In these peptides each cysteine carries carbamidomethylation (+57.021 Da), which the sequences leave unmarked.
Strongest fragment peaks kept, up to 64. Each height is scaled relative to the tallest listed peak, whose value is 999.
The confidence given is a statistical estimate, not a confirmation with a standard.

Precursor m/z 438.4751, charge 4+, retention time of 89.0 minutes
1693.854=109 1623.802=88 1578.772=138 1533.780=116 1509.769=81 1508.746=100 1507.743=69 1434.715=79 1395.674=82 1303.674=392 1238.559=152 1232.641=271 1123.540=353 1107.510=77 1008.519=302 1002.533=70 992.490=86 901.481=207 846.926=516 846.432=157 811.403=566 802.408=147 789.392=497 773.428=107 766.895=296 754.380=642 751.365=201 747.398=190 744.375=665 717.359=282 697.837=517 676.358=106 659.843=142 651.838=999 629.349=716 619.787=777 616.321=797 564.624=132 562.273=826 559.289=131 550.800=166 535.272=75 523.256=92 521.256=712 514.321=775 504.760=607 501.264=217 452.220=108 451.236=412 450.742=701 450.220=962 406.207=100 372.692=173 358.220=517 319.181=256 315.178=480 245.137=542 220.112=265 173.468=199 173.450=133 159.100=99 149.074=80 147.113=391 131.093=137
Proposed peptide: MAVMAMVTRDDRLNK (0.99)
Elemental formula: C71H127N23O22S3
Calculated monoisotopic mass: 1749.8688 Da
Mass error: +1.4 ppm
Source protein: 5'-deoxynucleotidase HDDC2 (Hddc2, Q3SXD3)
Position in protein: 48-62
Measured neutral mass: 1749.871 Da
Residues the ladder does not order: none
Fragment ions: y1 at 147.113 | z1 at 131.093 | z2 at 245.137 | z3 at 358.220 | z4 at 514.321 | z5 at 629.349 | z5^2 at 315.178 | z6 at 744.375 | z6^2 at 372.692 | z7^2 at 450.742 | z8^2 at 501.264 | z9^2 at 550.800 | z10^2 at 616.321 | z11^2 at 651.838 | z12^2 at 717.359 | z13^2 at 766.895 | z14^2 at 802.408 | z14^3 at 535.272 | c1 at 149.074 | c2 at 220.112 | c3 at 319.181 | c4 at 450.220 | c5 at 521.256 | c7 at 751.365 | c9 at 1008.519 | c9^2 at 504.760 | c10 at 1123.540 | c10^2 at 562.273 | c11 at 1238.559 | c11^2 at 619.787 | c12^2 at 697.837 | c13 at 1507.743 | c13^2 at 754.380 | c14^2 at 811.403 | z7+H at 901.481 | z8+H at 1002.533 | z10+H at 1232.641 | z11+H at 1303.674 | z12+H at 1434.715 | z13+H at 1533.780 | c13 M+1 at 1508.746

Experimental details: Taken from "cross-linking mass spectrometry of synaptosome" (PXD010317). The sample originates from Mus musculus. Experimental condition: run type: fraction series; strain: C57BL/6; material: hippocampus; extract: synaptosome fraction; treatment: DSSO cross-linking; fraction: SCX fraction 19. Proteolysis: trypsin. The measurements used LTQ Orbitrap Elite as the mass spectrometer and ETD for fragmentation.